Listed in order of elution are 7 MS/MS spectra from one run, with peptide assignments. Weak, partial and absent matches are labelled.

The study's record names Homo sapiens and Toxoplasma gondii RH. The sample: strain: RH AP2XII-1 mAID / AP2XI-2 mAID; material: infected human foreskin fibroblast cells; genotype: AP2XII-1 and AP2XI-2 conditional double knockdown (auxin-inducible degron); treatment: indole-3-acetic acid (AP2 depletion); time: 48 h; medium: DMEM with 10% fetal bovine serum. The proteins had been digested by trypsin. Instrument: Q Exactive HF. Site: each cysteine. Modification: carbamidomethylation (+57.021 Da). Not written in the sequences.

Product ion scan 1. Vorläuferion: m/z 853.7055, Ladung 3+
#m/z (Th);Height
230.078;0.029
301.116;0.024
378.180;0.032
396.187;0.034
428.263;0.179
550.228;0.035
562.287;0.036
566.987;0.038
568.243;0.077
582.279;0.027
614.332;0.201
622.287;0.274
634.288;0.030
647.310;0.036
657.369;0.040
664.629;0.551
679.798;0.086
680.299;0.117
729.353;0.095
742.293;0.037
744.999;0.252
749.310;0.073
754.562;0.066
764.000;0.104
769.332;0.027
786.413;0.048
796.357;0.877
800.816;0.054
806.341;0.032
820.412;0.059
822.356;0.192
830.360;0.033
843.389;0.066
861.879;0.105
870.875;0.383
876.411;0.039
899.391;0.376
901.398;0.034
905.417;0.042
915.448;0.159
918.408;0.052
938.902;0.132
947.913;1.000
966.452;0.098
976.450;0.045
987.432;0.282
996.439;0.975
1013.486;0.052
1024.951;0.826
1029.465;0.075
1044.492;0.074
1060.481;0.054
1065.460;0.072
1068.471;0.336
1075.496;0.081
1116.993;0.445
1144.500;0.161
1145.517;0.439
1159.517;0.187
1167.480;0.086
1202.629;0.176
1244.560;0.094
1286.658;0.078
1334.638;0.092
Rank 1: GDPGPSGPPGPP[+15.9949]GDDGERGDDGEVGPR
Reliability: likely
Competing matches: none close
Ion assignments: 396.187 = internal PGPSG, 428.263 = y4+, 550.228 = b7-H2O+, 568.243 = b7+, 614.332 = y6+, 622.287 = y12++, 679.798 = y13++, 680.299 = y13++ isotope, 729.353 = y7+, 764.000 = y24+++, 796.357 = y25+++, 822.356 = y16++, 861.879 = y17-H2O++, 870.875 = y17++, 899.391 = y18++, 901.398 = y9+, 938.902 = y19-H2O++, 947.913 = y19++, 987.432 = y20-H2O++, 996.439 = y20++, 1024.951 = y21++, 1029.465 = b12+, 1068.471 = y22++, 1116.993 = y23++, 1145.517 = y24++

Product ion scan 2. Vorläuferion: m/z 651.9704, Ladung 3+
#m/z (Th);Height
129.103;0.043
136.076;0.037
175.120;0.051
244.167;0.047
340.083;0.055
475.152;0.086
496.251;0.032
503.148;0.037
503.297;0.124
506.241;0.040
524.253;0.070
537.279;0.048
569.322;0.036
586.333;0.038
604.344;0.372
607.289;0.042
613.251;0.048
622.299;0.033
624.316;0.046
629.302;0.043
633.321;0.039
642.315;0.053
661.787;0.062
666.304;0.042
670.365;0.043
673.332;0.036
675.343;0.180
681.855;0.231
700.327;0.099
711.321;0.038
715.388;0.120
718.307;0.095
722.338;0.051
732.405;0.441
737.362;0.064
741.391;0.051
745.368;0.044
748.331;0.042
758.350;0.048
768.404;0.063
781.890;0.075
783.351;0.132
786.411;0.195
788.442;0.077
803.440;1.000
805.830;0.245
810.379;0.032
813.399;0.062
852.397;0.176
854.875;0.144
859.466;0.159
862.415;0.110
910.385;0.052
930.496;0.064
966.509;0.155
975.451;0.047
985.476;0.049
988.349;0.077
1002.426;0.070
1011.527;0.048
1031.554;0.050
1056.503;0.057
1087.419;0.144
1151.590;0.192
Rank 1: AVGGYM[+15.9949]NGEAEDATSLHGR selected as M+3
Reliability: possible
Competing matches: AVGGYM[+15.9949]N[+0.9840]GEAEDATSLHGR selected as M+2 [unlikely]
A deamidated peptide is hard to tell from a heavier isotope of the unmodified one.
Ion assignments (best match): 136.076 = imm Y, 175.120 = y1+, 569.322 = y5+, 670.365 = y6+, 741.391 = y7+, 985.476 = y9+, 1056.503 = y10+

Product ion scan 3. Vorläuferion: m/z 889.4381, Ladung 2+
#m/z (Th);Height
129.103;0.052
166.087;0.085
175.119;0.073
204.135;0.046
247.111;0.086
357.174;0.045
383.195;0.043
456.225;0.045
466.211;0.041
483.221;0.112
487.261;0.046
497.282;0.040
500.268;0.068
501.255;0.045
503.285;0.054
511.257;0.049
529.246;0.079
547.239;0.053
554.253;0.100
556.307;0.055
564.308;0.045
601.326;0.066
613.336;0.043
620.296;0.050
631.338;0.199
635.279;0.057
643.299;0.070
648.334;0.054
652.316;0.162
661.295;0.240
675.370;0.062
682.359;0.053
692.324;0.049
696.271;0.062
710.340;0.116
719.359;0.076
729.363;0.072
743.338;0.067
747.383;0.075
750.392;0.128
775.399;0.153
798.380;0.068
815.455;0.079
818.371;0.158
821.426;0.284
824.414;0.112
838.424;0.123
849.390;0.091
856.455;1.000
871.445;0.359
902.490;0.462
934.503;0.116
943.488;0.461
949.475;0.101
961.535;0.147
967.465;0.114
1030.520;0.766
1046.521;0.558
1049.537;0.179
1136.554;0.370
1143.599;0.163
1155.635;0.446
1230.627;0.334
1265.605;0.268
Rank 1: VM[+15.9949]WNSLSSPQGAEAVGK selected as M+1
Reliability: confident
Competing matches: none close
Molecular formula: C76H121N21O26S
Calculated monoisotopic mass: 1775.8512 Da
Organism: Toxoplasma gondii
Residues the ladder does not order: V1-M2, W3-N4, P9-Q10, G11-A12, E13-V15, G16-K17
Ion assignments: 129.103 = y1-H2O+, 204.135 = y2+, 247.111 = b2+, 483.221 = internal PQGAE, 503.285 = y5+, 547.239 = b4+, 556.307 = y6-H2O+, 613.336 = y7-H2O+, 631.338 = y7+, 856.455 = y9+, 943.488 = y10+, 1030.520 = y11+, 1143.599 = y12+, 1230.627 = y13+

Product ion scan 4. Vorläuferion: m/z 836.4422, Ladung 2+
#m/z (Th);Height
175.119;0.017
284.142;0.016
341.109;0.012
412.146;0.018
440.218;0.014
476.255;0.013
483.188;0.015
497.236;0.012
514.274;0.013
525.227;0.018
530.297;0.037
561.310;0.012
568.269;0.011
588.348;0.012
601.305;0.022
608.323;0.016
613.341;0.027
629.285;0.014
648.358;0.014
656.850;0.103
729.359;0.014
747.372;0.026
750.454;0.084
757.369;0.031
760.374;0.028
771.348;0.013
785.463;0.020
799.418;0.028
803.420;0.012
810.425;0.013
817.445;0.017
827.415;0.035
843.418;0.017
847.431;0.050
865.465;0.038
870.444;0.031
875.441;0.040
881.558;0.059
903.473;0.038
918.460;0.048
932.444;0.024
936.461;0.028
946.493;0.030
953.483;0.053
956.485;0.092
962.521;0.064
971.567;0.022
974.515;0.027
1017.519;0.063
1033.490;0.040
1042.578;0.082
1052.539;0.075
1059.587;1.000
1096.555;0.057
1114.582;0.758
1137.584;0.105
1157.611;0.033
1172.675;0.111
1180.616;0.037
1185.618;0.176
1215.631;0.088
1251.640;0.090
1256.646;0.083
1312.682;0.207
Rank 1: VSDLAAPAFWVQNPR selected as M+1
Reliability: confident
Competing matches: none close
Molecular formula: C77H115N21O21
Calculated monoisotopic mass: 1669.8576 Da
Organism: Toxoplasma gondii
Residues the ladder does not order: V1-L4, Q12-P14
Ion assignments: 175.119 = y1+, 514.274 = y4+, 613.341 = y5+, 799.418 = y6+, 827.415 = precursor-NH3++, 946.493 = y7+, 1017.519 = y8+, 1114.582 = y9+, 1157.611 = b11+, 1185.618 = y10+, 1256.646 = y11+

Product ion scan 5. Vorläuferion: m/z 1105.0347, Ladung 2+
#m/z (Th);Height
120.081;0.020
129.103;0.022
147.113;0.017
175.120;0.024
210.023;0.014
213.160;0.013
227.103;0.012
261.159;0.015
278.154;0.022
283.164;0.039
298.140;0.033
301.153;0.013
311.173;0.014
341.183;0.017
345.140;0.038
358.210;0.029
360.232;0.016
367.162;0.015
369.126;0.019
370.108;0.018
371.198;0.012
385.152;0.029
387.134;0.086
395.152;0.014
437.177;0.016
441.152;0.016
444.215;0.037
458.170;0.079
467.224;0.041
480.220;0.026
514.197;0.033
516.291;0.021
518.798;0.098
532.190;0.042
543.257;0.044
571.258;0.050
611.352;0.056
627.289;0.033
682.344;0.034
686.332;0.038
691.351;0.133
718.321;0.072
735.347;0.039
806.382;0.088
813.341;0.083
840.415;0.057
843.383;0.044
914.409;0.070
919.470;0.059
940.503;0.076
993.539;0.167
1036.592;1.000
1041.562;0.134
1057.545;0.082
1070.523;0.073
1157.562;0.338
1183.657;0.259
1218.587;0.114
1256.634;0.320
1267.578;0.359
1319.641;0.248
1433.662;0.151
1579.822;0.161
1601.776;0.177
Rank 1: VTQDYTGWVTHIDFWNPK selected as M+2
Reliability: probable
Competing matches: none close
Molecular formula: C104H143N25O29
Calculated monoisotopic mass: 2206.0484 Da
Organism: Toxoplasma gondii
Residues the ladder does not order: V1-D4, Y5-W8, T10-H11, F14-W15, N16-P17
Ion assignments: 120.081 = imm F, 129.103 = y1-H2O+, 147.113 = y1+, 311.173 = b3-H2O+, 341.183 = y3-NH3+, 358.210 = y3+, 444.215 = b4+, 691.351 = y5+, 806.382 = y6+, 919.470 = y7+, 1157.562 = y9+, 1256.634 = y10+

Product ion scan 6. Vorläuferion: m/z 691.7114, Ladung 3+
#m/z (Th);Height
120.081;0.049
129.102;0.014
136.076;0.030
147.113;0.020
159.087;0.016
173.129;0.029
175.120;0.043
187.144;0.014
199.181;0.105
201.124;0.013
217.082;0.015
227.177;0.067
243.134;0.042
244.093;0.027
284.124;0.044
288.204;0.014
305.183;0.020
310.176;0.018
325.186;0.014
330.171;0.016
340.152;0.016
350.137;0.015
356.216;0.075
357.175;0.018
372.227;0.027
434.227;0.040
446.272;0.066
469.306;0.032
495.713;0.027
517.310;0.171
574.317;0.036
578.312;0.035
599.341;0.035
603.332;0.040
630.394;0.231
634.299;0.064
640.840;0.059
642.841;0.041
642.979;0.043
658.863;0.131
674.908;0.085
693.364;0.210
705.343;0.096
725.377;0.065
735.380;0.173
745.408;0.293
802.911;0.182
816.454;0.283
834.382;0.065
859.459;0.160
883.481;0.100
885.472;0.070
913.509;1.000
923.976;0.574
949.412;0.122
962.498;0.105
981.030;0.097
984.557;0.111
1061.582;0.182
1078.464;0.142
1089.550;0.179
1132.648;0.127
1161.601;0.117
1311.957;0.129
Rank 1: LLELIELNEAPADLASALR with a sodium ion in place of a proton (+21.982 Da); the site is not settled
Reliability: probable
Competing matches: none close
Organism: Toxoplasma gondii
Ion assignments: 175.120 = y1+, 199.181 = a2+, 227.177 = b2+, 243.134 = internal LE, 284.124 = internal PAD, 288.204 = y2+, 356.216 = b3+, 357.175 = internal ELN, 446.272 = y4+, 469.306 = b4+, 517.310 = y5+, 630.394 = y6+, 745.408 = y7+, 802.911 = y15++, 816.454 = y8+, 859.459 = y16++, 913.509 = y9+, 923.976 = y17++, 984.557 = y10+

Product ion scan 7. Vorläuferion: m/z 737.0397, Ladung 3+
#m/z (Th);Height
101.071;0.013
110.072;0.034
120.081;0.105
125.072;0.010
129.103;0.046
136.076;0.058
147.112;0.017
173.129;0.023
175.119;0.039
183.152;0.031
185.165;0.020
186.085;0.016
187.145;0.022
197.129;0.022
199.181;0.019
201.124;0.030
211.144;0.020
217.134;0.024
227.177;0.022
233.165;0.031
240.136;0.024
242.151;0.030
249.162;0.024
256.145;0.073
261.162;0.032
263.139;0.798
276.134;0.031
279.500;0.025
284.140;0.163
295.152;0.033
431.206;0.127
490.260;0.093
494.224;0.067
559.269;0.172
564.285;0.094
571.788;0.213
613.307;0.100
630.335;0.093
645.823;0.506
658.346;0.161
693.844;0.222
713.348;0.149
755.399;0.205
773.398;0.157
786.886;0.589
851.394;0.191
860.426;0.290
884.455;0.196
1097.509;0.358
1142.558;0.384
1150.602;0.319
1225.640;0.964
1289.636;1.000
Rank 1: KPIGEGM[+15.9949]HLYFPWFQVPF
Reliability: probable
Competing matches: none close
Molecular formula: C110H149N23O24S
Calculated monoisotopic mass: 2208.0867 Da
Organism: Toxoplasma gondii
Residues the ladder does not order: K1-Y10, Q15-V16, P17-F18
Ion assignments: 101.071 = imm Q, 110.072 = imm H, 120.081 = imm F, 136.076 = imm Y, 197.129 = internal VP, 211.144 = internal PI, 256.145 = internal PW-CO, 263.139 = y2+, 276.134 = internal FQ, 284.140 = internal PW, 431.206 = internal FPW, 490.260 = y4+, 559.269 = internal PWFQ, 571.788 = b10++, 693.844 = b12++, 786.886 = b13++, 860.426 = b14++, 1142.558 = b10+, 1225.640 = b11-CH4SO+, 1289.636 = b11+